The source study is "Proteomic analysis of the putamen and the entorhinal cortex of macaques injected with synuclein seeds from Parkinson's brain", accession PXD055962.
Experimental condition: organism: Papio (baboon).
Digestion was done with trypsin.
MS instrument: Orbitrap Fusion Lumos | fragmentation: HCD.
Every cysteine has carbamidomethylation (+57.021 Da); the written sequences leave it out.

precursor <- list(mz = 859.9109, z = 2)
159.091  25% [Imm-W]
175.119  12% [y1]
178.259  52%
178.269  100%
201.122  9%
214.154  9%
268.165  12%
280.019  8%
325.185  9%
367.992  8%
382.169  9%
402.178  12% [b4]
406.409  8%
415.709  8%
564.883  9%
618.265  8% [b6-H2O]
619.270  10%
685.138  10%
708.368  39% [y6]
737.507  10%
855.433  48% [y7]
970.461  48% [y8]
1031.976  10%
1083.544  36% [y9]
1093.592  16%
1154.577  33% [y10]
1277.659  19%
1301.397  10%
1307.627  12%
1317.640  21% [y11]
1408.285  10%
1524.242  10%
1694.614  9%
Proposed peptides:
- GGWTYAIDFPATYTR - very high
PTMs: none; Explained intensity: 43%; Bonds covered: 7 of 14; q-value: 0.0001; Neutral mass: 1717.807 Da; Stretches of unproven order: G1-T4, P10-T14